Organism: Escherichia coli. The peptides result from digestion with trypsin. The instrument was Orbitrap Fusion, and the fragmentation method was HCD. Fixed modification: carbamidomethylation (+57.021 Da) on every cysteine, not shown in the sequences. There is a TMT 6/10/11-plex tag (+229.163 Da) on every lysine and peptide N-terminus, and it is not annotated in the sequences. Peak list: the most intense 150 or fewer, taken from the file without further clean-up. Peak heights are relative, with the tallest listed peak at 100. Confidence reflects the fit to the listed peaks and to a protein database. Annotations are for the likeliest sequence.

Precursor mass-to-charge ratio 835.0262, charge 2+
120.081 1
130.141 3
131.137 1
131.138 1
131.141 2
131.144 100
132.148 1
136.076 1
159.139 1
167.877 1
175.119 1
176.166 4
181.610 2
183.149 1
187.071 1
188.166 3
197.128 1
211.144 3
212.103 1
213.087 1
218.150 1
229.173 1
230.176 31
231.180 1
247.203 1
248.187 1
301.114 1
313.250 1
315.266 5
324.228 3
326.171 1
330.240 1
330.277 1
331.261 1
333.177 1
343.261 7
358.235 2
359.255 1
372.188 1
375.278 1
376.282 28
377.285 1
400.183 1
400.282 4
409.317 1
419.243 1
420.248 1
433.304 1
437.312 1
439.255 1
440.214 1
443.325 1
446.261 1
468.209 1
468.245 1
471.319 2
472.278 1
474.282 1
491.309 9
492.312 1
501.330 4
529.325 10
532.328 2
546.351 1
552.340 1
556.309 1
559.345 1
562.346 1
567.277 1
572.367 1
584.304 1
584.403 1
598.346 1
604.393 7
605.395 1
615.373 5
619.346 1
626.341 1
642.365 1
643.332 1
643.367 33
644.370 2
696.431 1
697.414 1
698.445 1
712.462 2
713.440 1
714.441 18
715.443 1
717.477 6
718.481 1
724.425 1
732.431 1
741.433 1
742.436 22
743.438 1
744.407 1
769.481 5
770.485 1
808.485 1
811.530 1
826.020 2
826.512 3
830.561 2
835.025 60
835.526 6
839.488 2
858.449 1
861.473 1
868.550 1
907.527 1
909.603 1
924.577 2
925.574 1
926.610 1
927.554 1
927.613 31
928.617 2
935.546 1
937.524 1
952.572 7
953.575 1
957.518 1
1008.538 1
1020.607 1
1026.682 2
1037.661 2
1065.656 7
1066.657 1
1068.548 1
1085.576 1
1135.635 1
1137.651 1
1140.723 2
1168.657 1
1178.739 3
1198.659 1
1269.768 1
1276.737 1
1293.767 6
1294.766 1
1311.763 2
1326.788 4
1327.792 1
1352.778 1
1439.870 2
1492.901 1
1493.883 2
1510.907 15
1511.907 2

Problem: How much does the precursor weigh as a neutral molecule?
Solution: Result 1668.038 Da; calc: (m/z − 1.00728) × 2.

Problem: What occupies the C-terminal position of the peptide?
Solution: K (lysine).

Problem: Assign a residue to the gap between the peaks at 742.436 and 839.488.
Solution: Gap of 97.052 observed, consistent with residue mass 97.053 for proline (P).

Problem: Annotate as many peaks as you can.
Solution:
mz,ion
376.28,y1+ +K
491.31,y2+ +D
604.39,y3+ +I
717.48,y4+ +L
830.56,y5+ +L
927.61,y6+ +P
1026.68,y7+ +V
1140.72,y8+ +N
1269.77,y9+ +E
1326.79,y10+ +G
343.26,b1+ +L
400.28,b2+ +G
529.33,b3+ +E
643.37,b4+ +N
742.44,b5+ +V
839.49,b6+ +P
952.57,b7+ +L
1065.66,b8+ +L
1178.74,b9+ +I
1293.77,b10+ +D
359.26,y1-NH3+
474.28,y2-NH3+
909.60,y6-H2O+
562.35,y8-NH3++
626.34,b4-NH3+
724.43,b5-H2O+
935.55,b7-NH3+
1276.74,b10-NH3+
315.27,a1+
501.33,a3+
615.37,a4+
714.44,a5+
924.58,a7+
1037.66,a8+
826.02,p-H2O++
826.51,p-NH3++
835.03,p++
183.15,internal PL-CO
187.07,internal GE
197.13,internal VP
211.14,internal PL
301.11,internal GEN
324.23,internal PLL
400.18,internal GENV
437.31,internal PLLI
440.21,internal ENVP
552.34,internal PLLID
130.14,reporter ion
131.14,reporter ion
131.14,reporter ion
131.14,reporter ion
131.14,reporter ion
132.15,reporter ion M+1
377.29,y1+ M+1
492.31,y2+ M+1
605.40,y3+ M+1
644.37,b4+ M+1
715.44,a5+ M+1
718.48,y4+ M+1
743.44,b5+ M+1
835.53,p++ M+1
925.57,a7+ M+1
928.62,y6+ M+1
953.58,b7+ M+1
1066.66,b8+ M+1
1294.77,b10+ M+1
1327.79,y10+ M+1

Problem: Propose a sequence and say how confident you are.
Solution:
  LGENVPLLIDK (confident)